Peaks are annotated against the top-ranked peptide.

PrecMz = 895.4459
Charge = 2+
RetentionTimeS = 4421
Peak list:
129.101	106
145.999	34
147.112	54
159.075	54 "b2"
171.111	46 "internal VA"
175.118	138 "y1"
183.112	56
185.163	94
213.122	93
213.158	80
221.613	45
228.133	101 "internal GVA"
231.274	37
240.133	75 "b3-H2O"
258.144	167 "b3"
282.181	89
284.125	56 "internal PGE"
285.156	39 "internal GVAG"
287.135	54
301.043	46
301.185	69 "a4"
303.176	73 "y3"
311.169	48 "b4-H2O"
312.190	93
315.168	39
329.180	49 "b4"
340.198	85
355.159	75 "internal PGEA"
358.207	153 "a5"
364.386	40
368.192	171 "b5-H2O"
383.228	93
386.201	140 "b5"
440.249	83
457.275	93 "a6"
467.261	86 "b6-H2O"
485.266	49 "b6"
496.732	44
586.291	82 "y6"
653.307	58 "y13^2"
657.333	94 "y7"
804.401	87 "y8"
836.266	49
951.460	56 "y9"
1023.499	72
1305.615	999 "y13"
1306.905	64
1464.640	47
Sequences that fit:
- TGVAGVPGEAFFAGPEGAR - secure
Explained intensity: 67%
Bonds covered: 11 of 18
Neutral mass: 1788.877 Da

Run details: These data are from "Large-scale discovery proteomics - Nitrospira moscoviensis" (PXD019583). Taxon: Nitrospira moscoviensis. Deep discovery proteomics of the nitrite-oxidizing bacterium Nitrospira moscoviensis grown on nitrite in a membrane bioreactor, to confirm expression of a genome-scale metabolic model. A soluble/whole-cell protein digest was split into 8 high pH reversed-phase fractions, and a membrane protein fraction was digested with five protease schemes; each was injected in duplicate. Recorded for this sample: run type: fraction series; strain: M-1; genome: NZ_CP011801.1; material: cells; medium: NOB mineral salts medium with nitrite; setting: membrane bioreactor, steady state; extract: soluble protein fraction, high pH reversed-phase fractionated; fraction: high pH fraction 6. The protease used was trypsin. The mass spectrometer used for acquisition was Q Exactive.